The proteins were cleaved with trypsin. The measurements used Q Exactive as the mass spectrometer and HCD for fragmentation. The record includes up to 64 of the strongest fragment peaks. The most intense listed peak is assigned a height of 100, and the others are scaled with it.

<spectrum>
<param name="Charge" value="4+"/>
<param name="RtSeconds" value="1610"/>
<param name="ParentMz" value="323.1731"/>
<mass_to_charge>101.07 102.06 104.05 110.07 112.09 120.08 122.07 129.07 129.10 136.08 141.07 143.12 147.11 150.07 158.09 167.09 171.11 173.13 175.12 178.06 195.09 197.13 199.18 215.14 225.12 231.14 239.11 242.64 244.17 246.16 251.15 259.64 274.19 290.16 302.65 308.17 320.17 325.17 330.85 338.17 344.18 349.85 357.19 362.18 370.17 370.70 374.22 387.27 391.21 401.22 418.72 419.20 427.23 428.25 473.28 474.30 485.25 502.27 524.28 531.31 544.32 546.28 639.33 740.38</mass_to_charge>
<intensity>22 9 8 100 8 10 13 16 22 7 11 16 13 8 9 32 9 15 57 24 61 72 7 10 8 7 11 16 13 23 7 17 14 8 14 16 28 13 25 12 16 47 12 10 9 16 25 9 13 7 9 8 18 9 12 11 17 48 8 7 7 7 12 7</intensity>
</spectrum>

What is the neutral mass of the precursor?
1288.663 Da [(m/z − 1.00728) × 4].

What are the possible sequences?
#1 ELGHLTHQQAR 0.99

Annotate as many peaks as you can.
ion	m/z
immonium Q	101.07
a1	102.06
immonium H	110.07
immonium R-NH3	112.09
internal LG-CO	143.12
y1-NH3	158.09
internal GH-CO	167.09
internal LG	171.11
y1	175.12
internal GH	195.09
a2	215.14
b2-H2O	225.12
internal TH	239.11
y2	246.16
internal HL	251.15
internal LGH	308.17
y5++	320.17
y8+++	330.85
y9+++	349.85
y3-NH3	357.19
y6-NH3++	362.18
y6++	370.70
y3	374.22
y7-NH3++	418.72
b4-H2O	419.20
y7++	427.23
y4-NH3	485.25
y4	502.27
y9++	524.28
y5	639.33
y6	740.38

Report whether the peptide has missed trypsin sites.
None present.

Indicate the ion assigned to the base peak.
You are looking at immonium H at m/z 110.07, which corresponds to the immonium ion of histidine.